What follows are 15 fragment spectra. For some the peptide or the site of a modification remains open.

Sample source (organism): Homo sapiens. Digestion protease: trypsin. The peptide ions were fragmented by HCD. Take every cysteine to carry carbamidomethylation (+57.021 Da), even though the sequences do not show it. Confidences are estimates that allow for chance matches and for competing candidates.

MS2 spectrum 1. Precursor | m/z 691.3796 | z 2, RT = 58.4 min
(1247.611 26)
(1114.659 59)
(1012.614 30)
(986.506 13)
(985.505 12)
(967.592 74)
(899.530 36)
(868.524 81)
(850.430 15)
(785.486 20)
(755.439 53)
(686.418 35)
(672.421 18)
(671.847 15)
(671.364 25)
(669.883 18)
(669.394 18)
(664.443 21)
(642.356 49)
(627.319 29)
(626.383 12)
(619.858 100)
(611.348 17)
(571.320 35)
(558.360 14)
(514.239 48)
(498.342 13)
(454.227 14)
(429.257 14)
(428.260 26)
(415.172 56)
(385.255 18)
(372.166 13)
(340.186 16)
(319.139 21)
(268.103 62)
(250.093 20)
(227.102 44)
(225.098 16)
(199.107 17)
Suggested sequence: (+43.01)-SHFVLIAGEPLR (99%)
Modifications: carbamylation on the N-terminus; Protein match: Pirin (PIR, O00625); Protein positions: 236-247; Taxon: Homo sapiens
Fragment annotation: 385.255: y3; 571.320: y5; 642.356: y6; 755.439: y7; 868.524: y8; 967.592: y9; 1114.659: y10; 268.103: b2; 415.172: b3; 514.239: b4; 627.319: b5; 250.093: b2-18; 199.107: EP-28 internal; 227.102: EP internal; 340.186: EPL internal

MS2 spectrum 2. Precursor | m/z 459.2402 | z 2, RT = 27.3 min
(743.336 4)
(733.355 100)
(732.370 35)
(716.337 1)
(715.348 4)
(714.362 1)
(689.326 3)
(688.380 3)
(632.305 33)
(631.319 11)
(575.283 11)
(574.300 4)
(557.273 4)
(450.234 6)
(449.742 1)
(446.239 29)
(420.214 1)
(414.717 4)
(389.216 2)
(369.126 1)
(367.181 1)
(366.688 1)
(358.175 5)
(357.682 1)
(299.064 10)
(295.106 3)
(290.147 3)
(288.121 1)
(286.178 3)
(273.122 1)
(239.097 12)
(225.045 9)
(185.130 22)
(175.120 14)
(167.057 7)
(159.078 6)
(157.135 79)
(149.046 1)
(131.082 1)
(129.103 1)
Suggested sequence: AITGQ(+0.98)GVDR (99%)
Modifications: deamidation on Q5; Protein match: Annexin A9 (ANXA9, O76027); Protein positions: 53-61; Taxon: Homo sapiens
Fragment annotation: 175.120: y1; 290.147: y2; 389.216: y3; 446.239: y4; 575.283: y5; 632.305: y6; 733.355: y7; 367.181: y7(2+); 185.130: b2; 286.178: b3; 273.122: y2-17; 557.273: y5-18; 715.348: y7-18; 358.175: y7-18(2+); 414.717: y8-18(2+); 157.135: a2; 450.234: precursor-18(2+); 131.082: TG-28 internal; 159.078: TG internal; 288.121: TGQ(+0.98) internal

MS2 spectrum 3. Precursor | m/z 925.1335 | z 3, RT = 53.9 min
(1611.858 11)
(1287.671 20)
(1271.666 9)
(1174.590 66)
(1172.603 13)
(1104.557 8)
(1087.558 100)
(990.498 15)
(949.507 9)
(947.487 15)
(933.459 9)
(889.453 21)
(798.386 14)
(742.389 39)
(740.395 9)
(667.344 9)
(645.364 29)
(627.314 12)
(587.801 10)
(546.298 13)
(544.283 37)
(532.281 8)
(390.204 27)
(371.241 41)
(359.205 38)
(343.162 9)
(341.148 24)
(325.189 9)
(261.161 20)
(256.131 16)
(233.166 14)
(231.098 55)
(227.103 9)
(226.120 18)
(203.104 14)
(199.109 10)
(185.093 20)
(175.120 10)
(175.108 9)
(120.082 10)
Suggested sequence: (+43.01)-PFIFGMGVAQAPQVLSPTFGAQDPVR (90%)
Modifications: carbamylation on the N-terminus; Protein match: Secernin-2 (SCRN2, Q96FV2); Protein positions: 318-343; Taxon: Homo sapiens
Fragment annotation: 175.120: y1; 371.241: y3; 742.389: y7; 889.453: y8; 990.498: y9; 1087.558: y10; 544.283: y10(2+); 1174.590: y11; 587.801: y11(2+); 1287.671: y12; 1611.858: y15; 1104.557: y22-18(2+); 185.093: SP internal; 199.109: PT internal; 226.120: PQ internal; 233.166: FI-28 internal; 261.161: FI internal; 325.189: PQV internal; 341.148: QDP internal; 120.082: F immonium

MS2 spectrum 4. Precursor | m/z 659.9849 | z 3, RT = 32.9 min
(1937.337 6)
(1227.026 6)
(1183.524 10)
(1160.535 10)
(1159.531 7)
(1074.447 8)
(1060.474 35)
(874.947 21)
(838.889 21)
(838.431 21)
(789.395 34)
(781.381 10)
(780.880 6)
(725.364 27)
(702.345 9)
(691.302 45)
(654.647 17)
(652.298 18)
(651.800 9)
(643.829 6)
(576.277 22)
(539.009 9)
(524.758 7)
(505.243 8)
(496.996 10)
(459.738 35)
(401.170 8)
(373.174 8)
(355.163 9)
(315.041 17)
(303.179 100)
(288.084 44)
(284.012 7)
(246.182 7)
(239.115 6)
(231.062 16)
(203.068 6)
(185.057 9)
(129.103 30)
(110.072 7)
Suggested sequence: DDGLQYRPDVKDASDQR (99%)
Modifications: none; Protein match: Tomoregulin-1 (TMEFF1, Q8IYR6); Protein positions: 248-264; Taxon: Homo sapiens
Fragment annotation: 303.179: y2; 505.243: y4; 576.277: y5; 691.302: y6; 459.738: y8(2+); 643.829: y11(2+); 725.364: y12(2+); 789.395: y13(2+); 231.062: b2; 288.084: b3; 401.170: b4; 1060.474: b9; 1159.531: b10; 780.880: b14(2+); 203.068: a2; 373.174: a4; 781.381: b14(2+) M+1; 1160.535: b10 M+1

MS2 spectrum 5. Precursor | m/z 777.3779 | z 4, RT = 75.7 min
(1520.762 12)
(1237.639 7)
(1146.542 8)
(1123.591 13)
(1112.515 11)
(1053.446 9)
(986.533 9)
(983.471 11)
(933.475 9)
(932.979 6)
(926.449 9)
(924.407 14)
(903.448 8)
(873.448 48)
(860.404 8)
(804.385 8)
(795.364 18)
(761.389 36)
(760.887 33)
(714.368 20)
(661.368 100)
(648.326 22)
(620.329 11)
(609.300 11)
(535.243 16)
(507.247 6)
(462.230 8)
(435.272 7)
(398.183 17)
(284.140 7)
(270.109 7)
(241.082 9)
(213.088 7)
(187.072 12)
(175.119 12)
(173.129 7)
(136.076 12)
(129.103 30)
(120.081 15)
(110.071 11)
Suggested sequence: VKLEEDPDGEEGSSIPWNHLPDPEIFR via the M+1 peak (90%)
Modifications: none; Protein match: Zinc finger protein 24 (ZNF24, P17028); Protein positions: 26-52; Taxon: Homo sapiens
Fragment annotation: 175.119: y1; 435.272: y3; 661.368: y5; 873.448: y7; 986.533: y8; 1123.591: y9; 1237.639: y10; 1520.762: y12; 760.887: y12(2+); 932.979: y16(2+); 714.368: b6; 926.449: b8; 983.471: b9; 1112.515: b10; 187.072: GE internal; 213.088: DP internal; 270.109: PDG internal; 284.140: PW internal; 398.183: PWN internal; 535.243: PWNH internal; 648.326: PWNHL internal; 110.071: H immonium; 120.081: F immonium; 761.389: y12(2+) M+1; 933.475: y16(2+) M+1

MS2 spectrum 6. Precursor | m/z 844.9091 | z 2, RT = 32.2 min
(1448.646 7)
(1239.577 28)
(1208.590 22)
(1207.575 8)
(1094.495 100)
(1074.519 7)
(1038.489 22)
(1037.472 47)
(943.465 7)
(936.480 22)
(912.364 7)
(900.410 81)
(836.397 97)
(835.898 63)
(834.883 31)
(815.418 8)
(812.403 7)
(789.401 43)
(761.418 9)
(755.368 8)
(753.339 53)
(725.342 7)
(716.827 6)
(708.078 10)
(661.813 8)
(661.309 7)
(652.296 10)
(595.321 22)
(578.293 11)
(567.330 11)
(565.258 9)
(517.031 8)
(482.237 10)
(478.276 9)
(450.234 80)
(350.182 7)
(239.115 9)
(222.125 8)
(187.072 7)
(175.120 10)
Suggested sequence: (-17.03)-QKQNLGHFTSDTSSR (99%)
Modifications: cyclisation to pyroglutamate on the N-terminus; Protein match: Tomoregulin-1 (TMEFF1, Q8IYR6); Protein positions: 364-378; Taxon: Homo sapiens
Fragment annotation: 175.120: y1; 450.234: y4; 565.258: y5; 652.296: y6; 753.339: y7; 900.410: y8; 1037.472: y9; 1094.495: y10; 1207.575: y11; 661.309: y12(2+); 725.342: y13(2+); 482.237: b4; 595.321: b5; 789.401: b7; 936.480: b8; 1239.577: b11; 716.827: y13-17(2+); 222.125: b2-18; 350.182: b3-18; 578.293: b5-17; 661.813: b12-18(2+); 567.330: a5; 835.898: precursor-18(2+); 836.397: precursor-17(2+)

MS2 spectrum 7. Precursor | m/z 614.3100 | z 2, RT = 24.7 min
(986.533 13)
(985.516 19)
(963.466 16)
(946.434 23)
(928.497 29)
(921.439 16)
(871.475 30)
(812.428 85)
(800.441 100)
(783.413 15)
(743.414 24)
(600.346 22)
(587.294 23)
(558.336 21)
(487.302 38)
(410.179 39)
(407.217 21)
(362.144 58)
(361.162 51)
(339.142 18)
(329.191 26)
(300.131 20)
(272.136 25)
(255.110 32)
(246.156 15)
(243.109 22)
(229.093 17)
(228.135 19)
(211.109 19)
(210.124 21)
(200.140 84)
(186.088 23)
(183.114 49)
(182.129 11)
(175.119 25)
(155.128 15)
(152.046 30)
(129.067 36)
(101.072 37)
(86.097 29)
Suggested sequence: GAGGGGAGQGAGALAR (99%)
Modifications: none; Protein match: Chromobox protein homolog 6 (CBX6, O95503); Protein positions: 184-199; Taxon: Homo sapiens
Fragment annotation: 175.119: y1; 246.156: y2; 487.302: y5; 558.336: y6; 743.414: y8; 800.441: y9; 871.475: y10; 928.497: y11; 985.516: y12; 129.067: b2; 186.088: b3; 243.109: b4; 300.131: b5; 783.413: y9-17; 339.142: b6-18; 410.179: b7-18; 101.072: a2; 272.136: a5; 229.093: GGGG internal; 86.097: L/I immonium

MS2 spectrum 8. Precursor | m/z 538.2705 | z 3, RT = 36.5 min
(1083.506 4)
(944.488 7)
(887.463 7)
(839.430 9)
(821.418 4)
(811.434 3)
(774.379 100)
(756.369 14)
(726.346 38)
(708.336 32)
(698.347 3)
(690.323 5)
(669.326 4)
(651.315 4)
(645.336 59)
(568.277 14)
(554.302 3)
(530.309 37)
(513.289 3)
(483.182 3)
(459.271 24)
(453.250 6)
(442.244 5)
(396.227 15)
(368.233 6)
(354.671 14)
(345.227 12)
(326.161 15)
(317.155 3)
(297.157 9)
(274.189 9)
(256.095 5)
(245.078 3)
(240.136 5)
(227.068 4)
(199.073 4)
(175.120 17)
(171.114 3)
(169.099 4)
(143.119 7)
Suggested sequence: PAAGVGDTGIEDANAVR (99%)
Modifications: none; Protein match: Sialic acid-binding Ig-like lectin 9 (SIGLEC9, Q9Y336); Protein positions: 380-396; Taxon: Homo sapiens
Fragment annotation: 175.120: y1; 274.189: y2; 345.227: y3; 459.271: y4; 530.309: y5; 645.336: y6; 774.379: y7; 887.463: y8; 944.488: y9; 169.099: b2; 240.136: b3; 297.157: b4; 396.227: b5; 453.250: b6; 568.277: b7; 669.326: b8; 726.346: b9; 839.430: b10; 1083.506: b12; 442.244: y4-17; 756.369: y7-18; 651.315: b8-18; 708.336: b9-18; 821.418: b10-18; 368.233: a5; 698.347: a9; 811.434: a10; 143.119: GI-28 internal; 171.114: GI internal; 227.068: ED-18 internal; 245.078: ED internal

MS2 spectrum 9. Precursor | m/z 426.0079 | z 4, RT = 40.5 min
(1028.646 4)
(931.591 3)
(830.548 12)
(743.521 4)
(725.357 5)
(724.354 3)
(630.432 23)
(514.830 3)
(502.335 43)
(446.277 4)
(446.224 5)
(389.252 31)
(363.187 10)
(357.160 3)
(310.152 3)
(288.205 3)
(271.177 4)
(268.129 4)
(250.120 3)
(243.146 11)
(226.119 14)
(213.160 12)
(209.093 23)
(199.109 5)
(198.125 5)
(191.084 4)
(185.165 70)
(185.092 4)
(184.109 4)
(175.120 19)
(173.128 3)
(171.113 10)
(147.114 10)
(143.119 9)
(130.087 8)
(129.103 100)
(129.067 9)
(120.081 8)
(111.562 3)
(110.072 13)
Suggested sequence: VINKMSPTSLKITLR (99%)
Modifications: none; Protein match: 3-hydroxyisobutyryl-CoA hydrolase, mitochondrial (HIBCH, Q6NVY1); Protein positions: 298-312; Taxon: Homo sapiens
Fragment annotation: 175.120: y1; 288.205: y2; 389.252: y3; 502.335: y4; 630.432: y5; 743.521: y6; 830.548: y7; 931.591: y8; 1028.646: y9; 514.830: y9(2+); 213.160: b2; 271.177: y2-17; 185.165: a2; 171.113: PT-28 internal; 185.092: SP internal; 199.109: PT internal; 243.146: NK internal

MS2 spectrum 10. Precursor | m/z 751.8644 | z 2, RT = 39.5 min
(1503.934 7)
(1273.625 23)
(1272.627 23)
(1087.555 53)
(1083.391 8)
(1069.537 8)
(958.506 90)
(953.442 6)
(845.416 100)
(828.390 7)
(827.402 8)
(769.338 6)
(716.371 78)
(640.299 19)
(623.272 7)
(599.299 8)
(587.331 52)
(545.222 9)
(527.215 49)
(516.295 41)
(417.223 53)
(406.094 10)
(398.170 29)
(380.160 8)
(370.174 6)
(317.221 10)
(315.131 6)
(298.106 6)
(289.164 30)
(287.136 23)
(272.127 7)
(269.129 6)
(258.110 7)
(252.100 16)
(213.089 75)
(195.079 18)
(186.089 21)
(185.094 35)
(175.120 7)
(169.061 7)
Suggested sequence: (+42.01)-STGQELEEAVQNR (99%)
Modifications: acetylation on the N-terminus; Protein match: Annexin A9 (ANXA9, O76027); Protein positions: 240-252; Taxon: Homo sapiens
Fragment annotation: 175.120: y1; 289.164: y2; 417.223: y3; 516.295: y4; 587.331: y5; 716.371: y6; 845.416: y7; 958.506: y8; 1087.555: y9; 1272.627: y11; 545.222: b5; 827.402: y7-18; 828.390: y7-17; 1069.537: y9-18; 599.299: y10-18(2+); 213.089: b2-18; 398.170: b4-18; 527.215: b5-18; 640.299: b6-18; 769.338: b7-18; 186.089: GQ internal; 258.110: QE internal; 287.136: TGQ internal; 315.131: GQE internal; 1273.625: y11 M+1

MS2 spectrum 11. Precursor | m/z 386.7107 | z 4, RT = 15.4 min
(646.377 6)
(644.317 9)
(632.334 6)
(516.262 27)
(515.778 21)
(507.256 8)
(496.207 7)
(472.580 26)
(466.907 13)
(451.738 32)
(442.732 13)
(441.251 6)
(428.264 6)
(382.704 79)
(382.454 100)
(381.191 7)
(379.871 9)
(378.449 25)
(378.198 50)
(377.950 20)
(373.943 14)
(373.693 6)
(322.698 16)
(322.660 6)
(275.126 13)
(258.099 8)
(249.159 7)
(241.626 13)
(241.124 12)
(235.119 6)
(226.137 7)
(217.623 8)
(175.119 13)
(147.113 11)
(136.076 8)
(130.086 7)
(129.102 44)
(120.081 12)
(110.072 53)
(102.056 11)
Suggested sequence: KKQQEEEAERLR (99%)
Modifications: none; Protein match: Unconventional myosin-VI (MYO6, Q9UM54); Protein positions: 916-927; Taxon: Homo sapiens
Fragment annotation: 175.119: y1; 322.698: y5(2+); 451.738: y7(2+); 516.262: y8(2+); 644.317: y10(2+); 472.580: y11(3+); 129.102: b2(2+); 442.732: y7-18(2+); 507.256: y8-18(2+); 382.454: precursor-17(4+); 102.056: E immonium; 382.704: precursor-17(4+) M+1

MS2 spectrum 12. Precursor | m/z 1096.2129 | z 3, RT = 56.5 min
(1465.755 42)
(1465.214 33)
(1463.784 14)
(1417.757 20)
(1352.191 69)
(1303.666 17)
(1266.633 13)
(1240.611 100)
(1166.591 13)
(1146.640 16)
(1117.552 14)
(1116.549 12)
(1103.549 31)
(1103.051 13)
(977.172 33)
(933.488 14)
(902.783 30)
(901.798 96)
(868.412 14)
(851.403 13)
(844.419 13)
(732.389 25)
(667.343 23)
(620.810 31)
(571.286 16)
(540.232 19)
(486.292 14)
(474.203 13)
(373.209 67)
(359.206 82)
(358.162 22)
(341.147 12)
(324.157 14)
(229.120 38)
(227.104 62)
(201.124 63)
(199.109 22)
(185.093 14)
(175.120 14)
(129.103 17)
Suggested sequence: DIEPEPPESEPLTKLEELPEDDANLLPEK (90%)
Modifications: none; Protein match: Transmembrane protein 79 (TMEM79, Q9BSE2); Protein positions: 96-124; Taxon: Homo sapiens
Fragment annotation: 373.209: y3; 486.292: y4; 1240.611: y11; 620.810: y11(2+); 1303.666: y23(2+); 1352.191: y24(2+); 229.120: b2; 358.162: b3; 129.103: y1-18; 201.124: a2; 324.157: PEP internal; 540.232: PPESE internal

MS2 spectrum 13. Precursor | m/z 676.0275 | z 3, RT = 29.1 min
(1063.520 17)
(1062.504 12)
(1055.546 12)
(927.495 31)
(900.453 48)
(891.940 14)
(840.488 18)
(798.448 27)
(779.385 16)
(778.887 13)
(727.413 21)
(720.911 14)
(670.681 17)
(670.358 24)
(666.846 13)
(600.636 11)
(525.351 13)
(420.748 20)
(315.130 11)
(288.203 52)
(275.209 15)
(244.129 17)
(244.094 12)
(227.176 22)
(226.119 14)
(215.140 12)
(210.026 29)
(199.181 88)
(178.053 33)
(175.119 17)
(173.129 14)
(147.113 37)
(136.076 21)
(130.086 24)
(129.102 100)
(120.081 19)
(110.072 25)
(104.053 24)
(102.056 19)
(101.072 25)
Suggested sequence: LIDKIQEMQEASDHLKK (99%)
Modifications: none; Protein match: Unconventional myosin-Vc (MYO5C, Q9NQX4); Protein positions: 1278-1294; Taxon: Homo sapiens
Fragment annotation: 147.113: y1; 275.209: y2; 525.351: y4; 727.413: y6; 798.448: y7; 927.495: y8; 1055.546: y9; 778.887: y13(2+); 900.453: y15(2+); 600.636: y15(3+); 227.176: b2; 840.488: b7; 420.748: b7(2+); 129.102: y1-18; 130.086: y1-17; 891.940: y15-17(2+); 199.181: a2; 670.358: precursor-17(3+); 244.129: DK internal; 101.072: Q immonium; 102.056: E immonium; 104.053: M immonium; 110.072: H immonium; 779.385: y13(2+) M+1

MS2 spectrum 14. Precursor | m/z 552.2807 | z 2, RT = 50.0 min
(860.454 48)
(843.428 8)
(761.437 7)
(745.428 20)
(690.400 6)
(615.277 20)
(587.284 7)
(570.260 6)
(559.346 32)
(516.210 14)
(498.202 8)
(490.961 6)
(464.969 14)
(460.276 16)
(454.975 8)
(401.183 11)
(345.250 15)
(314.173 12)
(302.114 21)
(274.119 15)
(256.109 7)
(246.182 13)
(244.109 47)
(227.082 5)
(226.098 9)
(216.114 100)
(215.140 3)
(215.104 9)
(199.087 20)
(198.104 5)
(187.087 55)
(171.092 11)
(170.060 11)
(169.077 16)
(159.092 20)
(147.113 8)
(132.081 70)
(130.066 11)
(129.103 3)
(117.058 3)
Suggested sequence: GWN(+0.98)WVDVVK (99%)
Modifications: deamidation on N3; Protein match: RWD domain-containing protein 4 (RWDD4, Q6NW29); Protein positions: 169-177; Taxon: Homo sapiens
Fragment annotation: 147.113: y1; 246.182: y2; 345.250: y3; 460.276: y4; 559.346: y5; 745.428: y6; 860.454: y7; 244.109: b2; 129.103: y1-18; 843.428: y7-17; 226.098: b2-18; 216.114: a2; 215.104: VD internal; 274.119: WN(+0.98)-28 internal; 302.114: WN(+0.98) internal; 314.173: VDV internal; 401.183: N(+0.98)WV internal; 516.210: N(+0.98)WVD internal; 159.092: W immonium

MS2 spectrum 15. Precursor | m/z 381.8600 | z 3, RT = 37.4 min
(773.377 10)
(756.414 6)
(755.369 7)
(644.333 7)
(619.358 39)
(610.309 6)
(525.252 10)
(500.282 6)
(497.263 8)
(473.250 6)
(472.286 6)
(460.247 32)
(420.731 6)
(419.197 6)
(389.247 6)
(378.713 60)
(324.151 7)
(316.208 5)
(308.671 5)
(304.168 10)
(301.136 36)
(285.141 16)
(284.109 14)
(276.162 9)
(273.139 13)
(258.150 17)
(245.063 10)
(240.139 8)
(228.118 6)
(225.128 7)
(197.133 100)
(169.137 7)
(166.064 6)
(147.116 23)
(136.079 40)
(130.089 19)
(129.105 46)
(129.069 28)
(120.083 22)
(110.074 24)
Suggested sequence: (-17.03)-QIYHTELEK (60%)
Fragment annotation: 525.252: b4; 130.089: y1-17; 110.074: H immonium; 136.079: Y immonium